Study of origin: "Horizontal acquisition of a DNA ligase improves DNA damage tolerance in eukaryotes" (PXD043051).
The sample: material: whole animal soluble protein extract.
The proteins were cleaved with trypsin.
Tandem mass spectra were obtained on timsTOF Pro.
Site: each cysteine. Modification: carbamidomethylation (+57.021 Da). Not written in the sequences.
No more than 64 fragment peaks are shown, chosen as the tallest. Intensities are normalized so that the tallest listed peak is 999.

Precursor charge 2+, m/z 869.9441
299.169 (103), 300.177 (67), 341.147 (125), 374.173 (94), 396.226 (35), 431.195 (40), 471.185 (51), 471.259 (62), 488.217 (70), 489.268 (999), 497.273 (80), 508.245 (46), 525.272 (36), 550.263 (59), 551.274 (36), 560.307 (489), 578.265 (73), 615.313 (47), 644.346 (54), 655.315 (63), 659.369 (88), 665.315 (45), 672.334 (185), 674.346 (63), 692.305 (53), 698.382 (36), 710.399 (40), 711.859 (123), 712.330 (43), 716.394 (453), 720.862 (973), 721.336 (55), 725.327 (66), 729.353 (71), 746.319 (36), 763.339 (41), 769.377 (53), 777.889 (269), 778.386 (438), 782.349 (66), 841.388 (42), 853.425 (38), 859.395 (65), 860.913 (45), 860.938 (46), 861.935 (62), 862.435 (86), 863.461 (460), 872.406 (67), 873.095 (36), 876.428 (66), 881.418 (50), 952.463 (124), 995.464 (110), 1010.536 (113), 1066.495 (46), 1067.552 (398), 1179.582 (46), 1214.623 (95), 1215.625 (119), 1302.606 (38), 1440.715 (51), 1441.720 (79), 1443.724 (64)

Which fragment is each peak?
489.268 [y5], 560.307 [y6], 659.369 [y7], 716.394 [y8], 863.461 [y9], 1010.536 [y10], 1067.552 [y11], 1214.623 [y12], 1440.715 [y14], 720.862 [y14 2+], 777.889 [y15 2+], 299.169 [b3], 396.226 [b4], 525.272 [b5], 672.334 [b6], 729.353 [b7], 876.428 [b8], 1179.582 [b11], 471.259 [y5-H2O], 698.382 [y8-H2O], 711.859 [y14-H2O 2+], 769.377 [y15-NH3 2+], 508.245 [b5-NH3], 655.315 [b6-NH3], 712.330 [b7-NH3], 859.395 [b8-NH3], 497.273 [a5], 644.346 [a6], 860.938 [prec-H2O 2+], 341.147 [int NPE], 374.173 [int PEF], 431.195 [int PEFG], 488.217 [int NPEF], 578.265 [int PEFGF], 725.327 [int PEFGFF], 778.386 [y15 2+ 13C], 1215.625 [y12 13C], 1441.720 [y14 13C]

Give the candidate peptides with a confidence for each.
AINPEFGFFGVAPGTSK, almost certain, 99%

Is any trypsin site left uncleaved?
Missed cleavages: none.

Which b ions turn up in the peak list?
b3, b4, b5, b6, b7, b8 and b11.

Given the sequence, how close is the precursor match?
Since the calculated m/z is 869.9436, the error works out to +0.6 ppm.

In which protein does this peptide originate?
phosphoenolpyruvate carboxykinase (GTP) (EDS130_LOCUS3805, A0A814P4H0, Adineta ricciae), residues 334 to 350 (other genes whose proteins hold it: 9).